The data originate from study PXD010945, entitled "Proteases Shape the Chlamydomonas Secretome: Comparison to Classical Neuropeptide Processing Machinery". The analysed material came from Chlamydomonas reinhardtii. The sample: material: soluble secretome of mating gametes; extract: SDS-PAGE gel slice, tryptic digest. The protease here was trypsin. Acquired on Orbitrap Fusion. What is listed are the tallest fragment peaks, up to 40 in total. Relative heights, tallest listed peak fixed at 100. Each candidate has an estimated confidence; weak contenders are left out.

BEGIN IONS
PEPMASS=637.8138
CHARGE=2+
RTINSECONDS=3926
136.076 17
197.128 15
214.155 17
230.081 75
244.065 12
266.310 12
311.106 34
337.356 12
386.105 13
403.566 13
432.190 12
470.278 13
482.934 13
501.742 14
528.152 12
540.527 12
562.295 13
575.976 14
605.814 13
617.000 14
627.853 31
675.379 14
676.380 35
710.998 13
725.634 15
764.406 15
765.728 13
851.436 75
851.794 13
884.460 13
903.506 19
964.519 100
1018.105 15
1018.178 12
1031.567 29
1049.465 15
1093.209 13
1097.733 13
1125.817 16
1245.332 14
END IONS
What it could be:
- YM[+15.9949]ISAIQYGGR (confidence 0.90)
Modifications: oxidation on M2; Error: +0.4 ppm; Matched intensity: 31%; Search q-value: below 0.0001; Source protein: AAA+ ATPase domain-containing protein (CHLRE_11g476050v5, A0A2K3D8D3); Protein positions: 2605-2615; Taxon: Chlamydomonas reinhardtii; Neutral mass: 1273.613 Da
What each peak is: 136.076 (imm(Y)); 311.106 (b2); 605.814 (parent-CH4SO(2+)); 764.406 (y7); 851.436 (y8); 964.519 (y9)